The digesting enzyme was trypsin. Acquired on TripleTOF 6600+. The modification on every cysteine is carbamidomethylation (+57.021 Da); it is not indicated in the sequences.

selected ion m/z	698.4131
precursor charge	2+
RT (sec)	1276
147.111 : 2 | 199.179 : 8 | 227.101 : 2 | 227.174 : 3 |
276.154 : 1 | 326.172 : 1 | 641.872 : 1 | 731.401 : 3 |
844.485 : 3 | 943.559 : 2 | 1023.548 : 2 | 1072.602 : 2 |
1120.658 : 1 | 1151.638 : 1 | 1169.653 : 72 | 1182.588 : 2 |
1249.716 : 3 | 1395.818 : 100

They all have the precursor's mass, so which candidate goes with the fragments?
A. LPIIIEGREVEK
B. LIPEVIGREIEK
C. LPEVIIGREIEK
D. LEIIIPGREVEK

Best fit: B

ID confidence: 99%
Ions assigned: 147.111 -> y1+; 199.179 -> a2+; 227.101 -> int(PE); 227.174 -> b2+; 276.154 -> y2+; 326.172 -> int(PEV); 641.872 -> y11++; 731.401 -> y6+; 844.485 -> y7+; 943.559 -> y8+; 1072.602 -> y9+; 1120.658 -> b10+; 1151.638 -> y10-H2O+; 1169.653 -> y10+; 1249.716 -> b11+; 1395.818 -> parent+